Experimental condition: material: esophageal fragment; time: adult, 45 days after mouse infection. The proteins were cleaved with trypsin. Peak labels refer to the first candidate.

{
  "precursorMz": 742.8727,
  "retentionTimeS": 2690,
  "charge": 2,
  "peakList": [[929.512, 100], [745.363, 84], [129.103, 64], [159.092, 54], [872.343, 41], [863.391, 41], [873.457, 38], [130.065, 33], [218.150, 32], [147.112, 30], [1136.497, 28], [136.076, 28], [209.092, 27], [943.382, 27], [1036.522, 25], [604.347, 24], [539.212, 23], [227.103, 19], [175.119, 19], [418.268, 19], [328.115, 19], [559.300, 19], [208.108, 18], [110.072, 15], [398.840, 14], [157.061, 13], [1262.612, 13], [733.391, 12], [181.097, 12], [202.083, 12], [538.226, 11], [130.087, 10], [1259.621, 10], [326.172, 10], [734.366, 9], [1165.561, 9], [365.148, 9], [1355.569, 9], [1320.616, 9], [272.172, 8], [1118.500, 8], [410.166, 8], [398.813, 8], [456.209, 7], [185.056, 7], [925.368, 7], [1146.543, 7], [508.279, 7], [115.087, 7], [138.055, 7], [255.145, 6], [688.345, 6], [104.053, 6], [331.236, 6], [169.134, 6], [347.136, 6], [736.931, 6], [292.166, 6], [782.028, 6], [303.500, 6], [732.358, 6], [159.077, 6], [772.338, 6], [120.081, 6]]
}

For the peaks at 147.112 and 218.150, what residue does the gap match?
The difference is 71.038, which corresponds to alanine (A), residue mass 71.037.

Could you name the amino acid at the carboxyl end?
Lysine, K.

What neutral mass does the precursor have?
1483.731 Da = 2 × (m/z − 1.00728).

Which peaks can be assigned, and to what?
129.103 [y1-H2O]; 130.087 [y1-NH3]; 147.112 [y1]; 159.092 [immonium W]; 202.083 [int. SN]; 208.108 [b2-H2O]; 209.092 [b2-NH3]; 218.150 [y2]; 227.103 [int. EP]; 326.172 [int. EPV]; 331.236 [y3]; 410.166 [b4-NH3]; 418.268 [y4]; 538.226 [b5-H2O]; 539.212 [b5-NH3]; 604.347 [y5]; 733.391 [y6]; 734.366 [precursor-NH3++]; 863.391 [b8-H2O]; 929.512 [y8]; 1136.497 [b10-H2O]; 1259.621 [y11]; 1320.616 [b12-H2O]

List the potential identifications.
QPSNEPVEWSIAK
Certainty: 99%

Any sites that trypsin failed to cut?
No, none.

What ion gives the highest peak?
At m/z 929.512: y8, corresponding to the last 8 residues (PVEWSIAK), charge 1+.